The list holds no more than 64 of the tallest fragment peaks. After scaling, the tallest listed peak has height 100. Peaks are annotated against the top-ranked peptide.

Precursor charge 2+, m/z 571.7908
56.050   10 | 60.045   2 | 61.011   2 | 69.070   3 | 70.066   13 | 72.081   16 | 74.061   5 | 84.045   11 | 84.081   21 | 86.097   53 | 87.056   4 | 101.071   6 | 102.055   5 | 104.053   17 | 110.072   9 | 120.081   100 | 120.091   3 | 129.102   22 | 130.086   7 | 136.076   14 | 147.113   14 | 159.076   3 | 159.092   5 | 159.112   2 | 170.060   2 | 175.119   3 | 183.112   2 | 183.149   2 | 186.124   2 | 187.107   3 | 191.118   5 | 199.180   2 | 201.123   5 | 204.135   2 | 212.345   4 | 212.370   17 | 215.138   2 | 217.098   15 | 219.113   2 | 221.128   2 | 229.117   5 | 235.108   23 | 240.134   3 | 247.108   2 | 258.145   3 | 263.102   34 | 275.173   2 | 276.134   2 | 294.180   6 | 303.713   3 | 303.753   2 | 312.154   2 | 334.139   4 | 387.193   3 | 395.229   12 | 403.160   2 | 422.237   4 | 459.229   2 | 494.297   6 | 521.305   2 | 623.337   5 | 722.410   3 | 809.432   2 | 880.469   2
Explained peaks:
y1 147.11
y2 294.18
y3 395.23
y4 494.30
y5 623.34
y6 722.41
y7 809.43
y8 880.47
b2 263.10
b3 334.14
y1-H2O 129.10
y1-NH3 130.09
b4-H2O 403.16
a2 235.11
int(AS) 159.08
int(SV-CO) 159.11
int(VT-H2O) 183.11
int(SV) 187.11
int(VT) 201.12
int(VE) 229.12
int(ASV-H2O) 240.13
int(ASV) 258.15
Imm-S 60.05
Imm-V 72.08
Imm-T 74.06
Imm-E-H2O 84.05
Imm-K-NH3 84.08
Imm-E 102.06
Imm-F 120.08
Leading candidate: FDASVEVTFK 0.99
Formula: C53H79N11O17
Bonds covered: 8 of 9
Protein's organism: Fructobacillus tropaeoli
Observed mass: 1141.567 Da

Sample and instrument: The biological material was derived from Fructobacillus tropaeoli. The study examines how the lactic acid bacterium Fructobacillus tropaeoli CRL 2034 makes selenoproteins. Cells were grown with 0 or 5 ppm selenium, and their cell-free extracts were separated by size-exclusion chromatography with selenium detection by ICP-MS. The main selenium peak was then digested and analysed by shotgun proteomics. Conditions of this sample: strain: CRL 2034; material: cell-free extract; medium: MRSf; time: 24 h growth; extract: size-exclusion chromatography selenium peak fraction, trypsin digest. The proteins had been digested by trypsin. Fragmentation was carried out by HCD, with Q Exactive HF as the instrument.